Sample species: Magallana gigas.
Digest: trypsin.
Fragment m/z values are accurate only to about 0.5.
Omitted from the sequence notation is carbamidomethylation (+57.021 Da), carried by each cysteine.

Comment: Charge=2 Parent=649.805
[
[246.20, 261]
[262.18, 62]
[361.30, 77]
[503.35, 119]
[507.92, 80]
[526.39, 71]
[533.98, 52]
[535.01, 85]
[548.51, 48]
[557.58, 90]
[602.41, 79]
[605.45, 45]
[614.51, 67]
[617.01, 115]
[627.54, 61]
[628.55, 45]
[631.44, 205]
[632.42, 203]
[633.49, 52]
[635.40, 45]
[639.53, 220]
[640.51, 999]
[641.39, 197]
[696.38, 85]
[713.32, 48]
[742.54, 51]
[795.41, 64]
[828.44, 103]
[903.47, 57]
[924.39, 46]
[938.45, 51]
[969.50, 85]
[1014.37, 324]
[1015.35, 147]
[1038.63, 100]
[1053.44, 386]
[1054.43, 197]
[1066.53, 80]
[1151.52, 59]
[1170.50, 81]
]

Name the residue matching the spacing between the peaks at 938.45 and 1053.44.
That is a gap of 114.99, so it matches aspartate (D) (residue mass 115.03).

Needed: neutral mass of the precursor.
Multiplying (m/z − 1.00728) by 2 gives a neutral mass of 1297.595 Da.

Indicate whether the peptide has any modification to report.
Nope.

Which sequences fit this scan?
KGVPYDYDDAR
ID confidence: 0.99

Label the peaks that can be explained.
246.20 is y2 | 361.30 is y3 | 507.92 is y8^2 | 557.58 is y9^2 | 639.53 is y5 | 640.51 is precursor-18^2 | 795.41 is a7 | 938.45 is b8 | 1014.37 is y8 | 1015.35 is y8 M+1 | 1053.44 is b9 | 1054.43 is b9 M+1 | 1170.50 is y10

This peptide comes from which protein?
Protein disulfide-isomerase (CGI_10019057, K1QCC9), residues 125 to 135 (not unique: other genes encoding it, 4).

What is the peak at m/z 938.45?
That's b8 at m/z 938.45, in other words the first 8 residues (KGVPYDYD), charge 1+.

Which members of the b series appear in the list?
b8 and b9.